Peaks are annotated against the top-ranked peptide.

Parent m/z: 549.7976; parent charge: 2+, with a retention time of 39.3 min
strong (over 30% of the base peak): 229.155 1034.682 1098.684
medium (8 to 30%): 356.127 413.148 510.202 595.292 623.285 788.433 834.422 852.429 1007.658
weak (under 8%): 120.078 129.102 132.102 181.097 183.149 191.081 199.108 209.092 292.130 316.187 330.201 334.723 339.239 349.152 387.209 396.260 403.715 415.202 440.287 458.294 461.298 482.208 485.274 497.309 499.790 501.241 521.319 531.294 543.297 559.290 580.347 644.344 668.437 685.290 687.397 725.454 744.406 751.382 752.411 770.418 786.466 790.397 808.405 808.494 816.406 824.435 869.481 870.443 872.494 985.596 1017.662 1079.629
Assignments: 229.155 (y2), 852.429 (b8-H2O), 413.148 (b4-H2O), 356.127 (b3-H2O), 623.285 (b6-H2O), 510.202 (b5-H2O), 330.201 (y3), 440.287 (y4-H2O), 808.494 (y8-CH4SO), 396.260 (int. GPLK), 668.437 (y6), 458.294 (y4), 870.443 (b8), 209.092 (b2-H2O), 725.454 (y7), 199.108 (a2), 751.382 (b7-H2O), 485.274 (y9++), 339.239 (int. PLK), 872.494 (y8), 334.723 (y6++), 415.202 (int. M(ox)GPL), 132.102 (y1)
Match: EPM(ox)GPLKTPL [confident]
Mods: oxidation on M3; Molecular formula: C49H83N11O15S; Calculated monoisotopic mass: 1097.5791 Da; From protein: Semaphorin-7A (SEMA7A, O75326); Protein positions: 392-401; Protein's organism: Homo sapiens; Precursor neutral mass: 1097.581 Da; Residues whose order the peaks leave open: P5-L6

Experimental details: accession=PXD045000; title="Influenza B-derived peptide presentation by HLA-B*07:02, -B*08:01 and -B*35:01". Taxon: Homo sapiens. Recorded for this sample: strain: C1R.B*07:02; material: B-lymphoblastoid cells; genotype: transfected with HLA-B*07:02; treatment: uninfected; extract: HLA class I peptides immunopurified with W6/32 antibody; fraction: pool 9. Note that the peptides were measured with no protease digestion. Measured on Q Exactive.